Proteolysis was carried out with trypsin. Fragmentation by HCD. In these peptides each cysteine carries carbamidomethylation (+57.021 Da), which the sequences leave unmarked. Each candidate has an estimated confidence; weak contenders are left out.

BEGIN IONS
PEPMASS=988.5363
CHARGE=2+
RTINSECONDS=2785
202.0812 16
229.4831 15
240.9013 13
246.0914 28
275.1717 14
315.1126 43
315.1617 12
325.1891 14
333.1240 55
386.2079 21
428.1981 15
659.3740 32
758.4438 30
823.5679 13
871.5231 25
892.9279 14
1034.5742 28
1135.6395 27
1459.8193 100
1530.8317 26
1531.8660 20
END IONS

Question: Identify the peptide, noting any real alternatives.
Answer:
1. MNSIAPNLTYLVGDLVGAK | high

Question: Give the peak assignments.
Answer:
202.0812 → internal NS
246.0914 → b2
275.1717 → y3
315.1126 → b3-H2O
325.1891 → internal PNL
333.1240 → b3
428.1981 → b4-H2O
659.3740 → y7
758.4438 → y8
871.5231 → y9
1135.6395 → y11
1459.8193 → y14

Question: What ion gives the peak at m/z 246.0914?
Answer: It is b2 at m/z 246.0914: the first 2 residues (MN), charge 1+.

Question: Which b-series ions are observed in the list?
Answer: b2 and b3.